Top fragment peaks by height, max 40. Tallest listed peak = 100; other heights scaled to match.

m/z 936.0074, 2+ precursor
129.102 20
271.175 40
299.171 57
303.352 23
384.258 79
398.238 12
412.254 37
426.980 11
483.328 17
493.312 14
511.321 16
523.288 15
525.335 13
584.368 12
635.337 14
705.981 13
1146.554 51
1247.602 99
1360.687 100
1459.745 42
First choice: LGAGIVLTGGFTNFYNVK
Posterior probability: 0.90
Molecular formula: C88H135N21O24
Theoretical neutral mass: 1869.9989 Da
Cleavages seen: 6 of 17
Source protein: Cell division protein FtsA (ftsA, B9L9R6)
Observed mass: 1870.000 Da
Stretches of unproven order: L1-G4, G9-F14, Y15-K18
Annotated peaks:
129.102,y1-H2O+
271.175,a4+
299.171,b4+
384.258,a5+
412.254,b5+
483.328,a6+
493.312,b6-H2O+
511.321,b6+
523.288,y4+
1146.554,y10+
1247.602,y11+
1360.687,y12+
1459.745,y13+

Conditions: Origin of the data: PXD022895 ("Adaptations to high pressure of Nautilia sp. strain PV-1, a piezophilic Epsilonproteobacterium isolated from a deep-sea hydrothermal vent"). The origin of the sample is Nautilia sp. PV-1. The study examines how hydrostatic pressure affects protein expression in a piezophilic, thermophilic, chemolithoautotrophic deep-sea vent bacterium. Cells were grown in a high-pressure continuous culture at high pressure (20 MPa) and low pressure, and in low-pressure batch culture, and compared by label-free spectral-counting proteomics with two biological and two technical replicates. Protease: trypsin. Instrument used: Q Exactive HF.